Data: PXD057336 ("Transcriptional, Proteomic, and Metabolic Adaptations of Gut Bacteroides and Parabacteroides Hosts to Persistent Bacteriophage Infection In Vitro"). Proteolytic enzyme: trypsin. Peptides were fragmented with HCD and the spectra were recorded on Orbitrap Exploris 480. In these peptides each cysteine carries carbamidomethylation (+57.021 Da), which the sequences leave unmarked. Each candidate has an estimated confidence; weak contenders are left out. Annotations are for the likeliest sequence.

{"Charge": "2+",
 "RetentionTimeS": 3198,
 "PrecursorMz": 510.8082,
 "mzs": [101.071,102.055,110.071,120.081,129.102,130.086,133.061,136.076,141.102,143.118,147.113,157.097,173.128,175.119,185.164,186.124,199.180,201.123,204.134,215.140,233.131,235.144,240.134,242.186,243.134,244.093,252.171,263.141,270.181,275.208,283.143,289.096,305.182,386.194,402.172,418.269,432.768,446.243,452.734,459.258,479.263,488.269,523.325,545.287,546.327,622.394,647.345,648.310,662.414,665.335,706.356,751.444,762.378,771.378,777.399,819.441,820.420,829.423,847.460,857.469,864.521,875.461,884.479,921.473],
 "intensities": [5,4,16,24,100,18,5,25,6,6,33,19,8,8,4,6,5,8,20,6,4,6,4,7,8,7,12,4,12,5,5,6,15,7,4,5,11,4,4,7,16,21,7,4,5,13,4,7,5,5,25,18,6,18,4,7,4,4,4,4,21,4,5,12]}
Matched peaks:
ion	m/z
a2	129.102
y1	147.113
imm F	120.081
y7	864.521
b2	157.097
y1-17	130.086
y6	751.444
y5	622.394
b3-18	252.171
b3	270.181
y7^2+	432.768
int(LE)	243.134
int(VT-28)	173.128
int(VT)	201.123
y4	523.325
a3	242.186
int(LE-28)	215.140
y2	275.208
b8-17	857.469
imm E	102.055
Proposed peptide: GVLEVTFKK
Confidence: 0.99
Modified residues: none
Elemental formula: C48H81N11O13
Monoisotopic mass: 1019.6015 Da
Precursor error: +0.3 ppm
Matched intensity: 49%
Precursor neutral mass: 1019.602 Da